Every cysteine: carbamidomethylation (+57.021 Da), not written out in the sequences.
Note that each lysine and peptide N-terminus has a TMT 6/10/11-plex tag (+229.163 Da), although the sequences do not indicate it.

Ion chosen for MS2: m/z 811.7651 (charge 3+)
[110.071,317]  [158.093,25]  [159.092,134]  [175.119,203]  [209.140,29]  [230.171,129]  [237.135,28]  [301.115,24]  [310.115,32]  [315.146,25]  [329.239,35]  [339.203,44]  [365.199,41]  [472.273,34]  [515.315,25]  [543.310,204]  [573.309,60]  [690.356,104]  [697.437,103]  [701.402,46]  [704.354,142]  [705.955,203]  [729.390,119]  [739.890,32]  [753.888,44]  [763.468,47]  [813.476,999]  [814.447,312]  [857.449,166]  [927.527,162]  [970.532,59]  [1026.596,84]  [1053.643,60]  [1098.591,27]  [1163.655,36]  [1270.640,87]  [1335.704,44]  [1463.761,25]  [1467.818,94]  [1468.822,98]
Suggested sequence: GQGAWQIQGDHVIPLQVSDR 99%
Modified residues: only the fixed ones
Calculated mass: 2432.2763 Da
Error: -1.2 ppm
Source protein: Ammonium transporter protein Amt1-like (Synpcc7942_0965, Q31PM4)
Protein positions: 169-188
Neutral mass: 2432.273 Da
Residues whose order the peaks leave open: G1-G3, G9-D10, P14-D19
Assigned peaks:
- 110.071: imm(H)
- 158.093: y1-NH3
- 159.092: imm(W)
- 175.119: y1
- 209.140: int HV-CO
- 230.171: whole tag
- 237.135: int HV
- 301.115: int QGD
- 310.115: int GDH
- 315.146: int WQ
- 339.203: int PLQ
- 472.273: b3
- 515.315: a4
- 543.310: b4
- 701.402: a5
- 704.354: b11^2
- 729.390: b5
- 753.888: b12^2
- 814.447: y7
- 857.449: b6
- 927.527: y8
- 970.532: b7
- 1026.596: y9
- 1098.591: b8
- 1163.655: y10
- 1270.640: b10
- 1335.704: y12
- 1463.761: y13

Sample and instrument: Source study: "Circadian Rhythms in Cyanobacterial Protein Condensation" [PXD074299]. Sample: Synechococcus elongatus PCC 7942 = FACHB-805. Experimental condition: strain: PCC 7942; time: dawn; extract: soluble supernatant fraction. Protease used: trypsin. Instrument: Orbitrap Fusion Lumos; fragmentation: HCD.